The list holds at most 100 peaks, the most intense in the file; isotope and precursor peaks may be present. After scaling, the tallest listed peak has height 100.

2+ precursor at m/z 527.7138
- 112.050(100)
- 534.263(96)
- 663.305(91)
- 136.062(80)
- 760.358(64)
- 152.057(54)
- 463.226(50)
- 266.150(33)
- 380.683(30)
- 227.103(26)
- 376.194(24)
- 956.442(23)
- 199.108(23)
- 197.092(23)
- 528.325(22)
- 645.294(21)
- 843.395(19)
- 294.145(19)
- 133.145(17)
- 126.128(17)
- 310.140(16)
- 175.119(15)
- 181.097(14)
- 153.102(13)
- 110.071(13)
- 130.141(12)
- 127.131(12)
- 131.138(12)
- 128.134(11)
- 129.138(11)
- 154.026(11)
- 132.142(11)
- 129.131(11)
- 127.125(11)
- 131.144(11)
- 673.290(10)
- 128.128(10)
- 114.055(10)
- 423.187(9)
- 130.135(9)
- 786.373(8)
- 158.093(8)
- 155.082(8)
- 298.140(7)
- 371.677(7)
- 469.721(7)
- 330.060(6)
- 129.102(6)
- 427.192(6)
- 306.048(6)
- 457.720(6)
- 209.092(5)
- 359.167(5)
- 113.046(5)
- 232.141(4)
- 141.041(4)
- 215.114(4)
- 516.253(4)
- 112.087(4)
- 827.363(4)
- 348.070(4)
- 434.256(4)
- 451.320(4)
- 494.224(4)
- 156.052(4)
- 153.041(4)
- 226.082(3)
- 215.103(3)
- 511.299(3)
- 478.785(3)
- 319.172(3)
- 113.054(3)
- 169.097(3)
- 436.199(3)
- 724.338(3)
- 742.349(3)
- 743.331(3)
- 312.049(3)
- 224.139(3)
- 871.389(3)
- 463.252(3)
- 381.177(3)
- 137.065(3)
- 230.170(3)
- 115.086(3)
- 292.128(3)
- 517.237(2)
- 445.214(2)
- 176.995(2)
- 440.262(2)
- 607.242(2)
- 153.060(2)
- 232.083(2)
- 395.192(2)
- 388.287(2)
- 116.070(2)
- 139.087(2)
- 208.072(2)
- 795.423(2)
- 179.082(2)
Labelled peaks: 175.119 y1, 232.141 y2, 319.172 y3, 376.194 y4, 463.226 y5, 534.263 y6, 663.305 y7, 760.358 y8, 380.683 y8^2, 114.055 b1, 158.093 y1-NH3, 215.114 y2-NH3, 359.167 y4-NH3, 445.214 y5-H2O, 516.253 y6-H2O, 517.237 y6-NH3, 645.294 y7-H2O, 742.349 y8-H2O, 743.331 y8-NH3, 371.677 y8-H2O^2, 843.395 y9-H3PO4, 197.092 b2-H3PO4, 294.145 b3-H3PO4, 423.187 b4-H3PO4, 494.224 b5-H3PO4, 199.108 internal PE-CO, 209.092 internal PE-H2O, 227.103 internal PE, 298.140 internal PEA, 112.087 R-NH3 immonium, 126.128 reporter, 127.125 reporter, 127.131 reporter, 128.128 reporter, 128.134 reporter, 129.131 reporter, 129.138 reporter, 130.135 reporter, 130.141 reporter, 131.138 reporter, 131.144 reporter, 132.142 reporter, 133.145 reporter
Peptide call: (ac)-AT(ph)PEASGSGR, 0.99
Modified residues: acetylation on the N-terminus and phosphorylation on T2; Formula: C38H64N13O20P; Share of listed intensity explained: 57%; Bond coverage: 9 of 9; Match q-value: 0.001; Protein match: Cytochrome b5 type B (Cyb5b, P04166); Protein positions: 2-11; Observed mass: 1053.413 Da; Order not shown by the fragments: none

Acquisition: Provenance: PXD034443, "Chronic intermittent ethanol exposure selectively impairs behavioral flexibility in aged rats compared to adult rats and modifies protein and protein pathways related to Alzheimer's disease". Sampled organism(s): Rattus norvegicus. Sample conditions: material: hippocampus; time: young adult (8 weeks old at start); extract: phosphopeptide enrichment; tmt mix: ethanol gavage and water gavage rats; fraction: 10. The digest was prepared with trypsin. Data were collected on Q Exactive HF.